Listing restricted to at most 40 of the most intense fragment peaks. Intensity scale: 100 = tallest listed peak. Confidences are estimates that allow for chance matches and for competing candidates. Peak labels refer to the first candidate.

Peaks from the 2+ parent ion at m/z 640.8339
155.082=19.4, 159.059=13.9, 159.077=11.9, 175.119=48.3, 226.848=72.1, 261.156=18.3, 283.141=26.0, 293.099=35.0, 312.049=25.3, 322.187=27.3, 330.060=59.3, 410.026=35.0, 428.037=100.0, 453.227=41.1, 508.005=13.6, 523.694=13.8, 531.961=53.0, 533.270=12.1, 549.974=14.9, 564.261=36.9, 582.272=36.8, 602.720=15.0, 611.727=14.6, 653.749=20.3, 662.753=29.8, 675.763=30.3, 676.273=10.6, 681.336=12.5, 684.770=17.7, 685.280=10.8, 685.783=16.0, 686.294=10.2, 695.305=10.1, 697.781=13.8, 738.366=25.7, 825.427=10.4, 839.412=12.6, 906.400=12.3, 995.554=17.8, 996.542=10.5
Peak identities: 155.082 = b2; 825.427 = y7; 995.554 = y9
Top candidate: GPMGLEALTTYK
ID confidence: 90%
Modified residues: none; Chemical formula: C57H93N13O18S; Calculated mass: 1279.6482 Da; Mass error: +3.9 ppm; Bond coverage: 3 of 11; From protein: Gamma-glutamyl phosphate reductase (proA, Q8X7N4)

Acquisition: The sample comes from Escherichia coli. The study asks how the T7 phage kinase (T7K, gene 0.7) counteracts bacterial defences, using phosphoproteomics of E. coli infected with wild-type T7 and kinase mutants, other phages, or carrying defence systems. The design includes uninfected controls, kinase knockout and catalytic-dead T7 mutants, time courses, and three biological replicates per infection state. Sample details: material: cells. Digestion: trypsin. Dissociation method: HCD.